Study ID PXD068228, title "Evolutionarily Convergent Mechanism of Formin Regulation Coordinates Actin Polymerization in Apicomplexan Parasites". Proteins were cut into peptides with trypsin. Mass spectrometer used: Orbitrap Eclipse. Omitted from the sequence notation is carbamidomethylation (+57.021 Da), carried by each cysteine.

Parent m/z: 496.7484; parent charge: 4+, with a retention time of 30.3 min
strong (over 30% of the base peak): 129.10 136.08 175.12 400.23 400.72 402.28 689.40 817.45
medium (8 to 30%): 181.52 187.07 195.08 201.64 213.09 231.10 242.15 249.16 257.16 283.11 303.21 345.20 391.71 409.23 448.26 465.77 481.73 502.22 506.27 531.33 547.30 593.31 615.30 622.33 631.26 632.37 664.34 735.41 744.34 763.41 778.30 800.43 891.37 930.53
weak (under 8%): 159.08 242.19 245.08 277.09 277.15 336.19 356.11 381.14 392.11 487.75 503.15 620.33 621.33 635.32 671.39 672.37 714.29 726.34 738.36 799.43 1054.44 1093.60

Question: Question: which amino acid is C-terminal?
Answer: Arginine (R).

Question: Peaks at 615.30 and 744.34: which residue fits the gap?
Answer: It works out to 129.04, which fits glutamate (E) (residue mass 129.04).

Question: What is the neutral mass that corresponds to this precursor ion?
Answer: Applying (m/z − 1.00728) × 4 yields 1982.964 Da.

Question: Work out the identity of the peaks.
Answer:
m/z 175.12: y(1)
m/z 303.21: y(2)
m/z 402.28: y(3)
m/z 201.64: y(3)²⁺
m/z 531.33: y(4)
m/z 632.37: y(5)
m/z 689.40: y(6)
m/z 345.20: y(6)²⁺
m/z 817.45: y(7)
m/z 409.23: y(7)²⁺
m/z 930.53: y(8)
m/z 465.77: y(8)²⁺
m/z 1093.60: y(9)
m/z 547.30: y(9)²⁺
m/z 242.19: b(2)
m/z 615.30: b(5)
m/z 744.34: b(6)
m/z 891.37: b(7)
m/z 1054.44: b(8)
m/z 257.16: y(4)-H2O²⁺
m/z 671.39: y(6)-H2O
m/z 672.37: y(6)-NH3
m/z 336.19: y(6)-H2O²⁺
m/z 799.43: y(7)-H2O
m/z 800.43: y(7)-NH3
m/z 400.23: y(7)-H2O²⁺
m/z 400.72: y(7)-NH3²⁺
m/z 726.34: b(6)-H2O
m/z 159.08: int. GT
m/z 213.09: int. TE-H2O
m/z 231.10: int. TE
m/z 242.15: int. LQ
m/z 245.08: int. ED
m/z 249.16: int. YL-CO
m/z 277.09: int. EM[+15.9949]
m/z 277.15: int. YL
m/z 392.11: int. DEM[+15.9949]
m/z 502.22: int. KEED
m/z 136.08: imm. Y

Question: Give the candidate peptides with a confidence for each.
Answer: IKEEDEM[+15.9949]YLQGTEVKR
Certainty: very high

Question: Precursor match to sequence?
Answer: m/z (calc) = 496.7478; error = +1.3 ppm.